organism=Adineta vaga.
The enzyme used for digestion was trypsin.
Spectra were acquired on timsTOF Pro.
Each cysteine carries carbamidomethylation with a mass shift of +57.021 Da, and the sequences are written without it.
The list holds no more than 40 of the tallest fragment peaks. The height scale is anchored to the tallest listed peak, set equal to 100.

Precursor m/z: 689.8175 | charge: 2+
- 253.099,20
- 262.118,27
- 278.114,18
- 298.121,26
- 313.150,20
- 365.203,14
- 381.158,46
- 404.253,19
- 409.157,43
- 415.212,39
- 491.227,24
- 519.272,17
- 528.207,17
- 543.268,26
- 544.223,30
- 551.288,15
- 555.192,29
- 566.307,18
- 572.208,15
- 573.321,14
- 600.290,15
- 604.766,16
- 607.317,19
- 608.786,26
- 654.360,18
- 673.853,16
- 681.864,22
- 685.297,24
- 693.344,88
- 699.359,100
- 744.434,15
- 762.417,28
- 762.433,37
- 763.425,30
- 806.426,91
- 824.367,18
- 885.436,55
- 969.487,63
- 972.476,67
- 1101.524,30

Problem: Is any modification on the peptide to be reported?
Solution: The answer is no.

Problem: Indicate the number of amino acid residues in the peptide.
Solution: 11 residues in total.

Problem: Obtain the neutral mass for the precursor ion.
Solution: Mass (neutral) 1377.620 Da, computed as (m/z − 1.00728) × 2.

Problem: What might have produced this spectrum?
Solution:
#1 YNESWGVQHMK 99%

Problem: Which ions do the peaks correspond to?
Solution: y6+ (699.36) | y8+ (972.48) | y7+ (885.44) | y3+ (415.21) | y9+ (1101.52) | y4+ (543.27) | b2+ (278.11)

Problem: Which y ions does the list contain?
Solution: y3, y4, y6, y7, y8 and y9.

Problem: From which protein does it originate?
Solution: CDP-diacylglycerol--glycerol-3-phosphate 3-phosphatidyltransferase (EDS130_LOCUS13171, A0A814EIZ7, Adineta ricciae), residues 139 to 149 (not unique: other genes encoding it, 2).

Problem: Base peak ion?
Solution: The ion y6+ gives the peak at m/z 699.359; it corresponds to the last 6 residues (GVQHMK), charge 1+.